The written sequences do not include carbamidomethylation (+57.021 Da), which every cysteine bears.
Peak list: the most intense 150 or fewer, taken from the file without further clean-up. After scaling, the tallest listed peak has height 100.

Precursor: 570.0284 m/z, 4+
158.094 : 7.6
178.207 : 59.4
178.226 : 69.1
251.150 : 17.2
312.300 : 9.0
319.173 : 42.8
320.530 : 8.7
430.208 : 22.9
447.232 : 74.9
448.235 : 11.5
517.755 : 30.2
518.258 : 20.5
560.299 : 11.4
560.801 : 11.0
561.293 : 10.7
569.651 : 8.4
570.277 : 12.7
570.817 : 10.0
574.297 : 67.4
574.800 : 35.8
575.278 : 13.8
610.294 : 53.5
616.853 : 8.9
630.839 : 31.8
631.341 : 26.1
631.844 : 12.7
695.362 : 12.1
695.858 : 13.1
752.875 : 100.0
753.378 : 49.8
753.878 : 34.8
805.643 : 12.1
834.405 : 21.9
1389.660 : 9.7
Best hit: HLK(+114.04)STHSELLEDYYQSGR
Confidence: very strong
Mods: a diglycine remnant of ubiquitin on K3 | Molecular formula: C98H149N29O34 | Precursor error: +1.0 ppm | Share of listed intensity explained: 73% | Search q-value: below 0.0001 | Source protein: ATP-binding cassette sub-family D member 3 (ABCD3, P28288) | Protein positions: 345-362 | Residues whose order the peaks leave open: H1-L2, K3-E8, S16-R18
Fragment assignments: 158.094: y1-17, 251.150: b2, 319.173: y3, 430.208: y4-17, 447.232: y4, 448.235: y4 iso1, 517.755: b8^2+, 518.258: b8^2+ iso1, 574.297: b9^2+, 574.800: b9^2+ iso1, 610.294: y5, 630.839: b10^2+, 631.341: b10^2+ iso1, 631.844: b10^2+ iso2, 695.362: b11^2+, 695.858: b11^2+ iso1, 752.875: b12^2+, 753.378: b12^2+ iso1, 753.878: b12^2+ iso2, 834.405: b13^2+

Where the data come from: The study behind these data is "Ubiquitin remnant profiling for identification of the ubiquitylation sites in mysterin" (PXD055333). organism=Homo sapiens. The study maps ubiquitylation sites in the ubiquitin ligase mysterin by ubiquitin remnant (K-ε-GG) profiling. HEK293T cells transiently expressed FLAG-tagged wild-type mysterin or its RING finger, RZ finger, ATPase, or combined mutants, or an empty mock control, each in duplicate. The sample: strain: HEK293T; material: cells; genotype: mysterin ATPase mutant (K2426A/K2775A) overexpression; extract: K-ε-GG ubiquitin remnant peptide enrichment. The sample was digested using trypsin. Spectra were acquired by HCD fragmentation; the instrument was Orbitrap Fusion Lumos.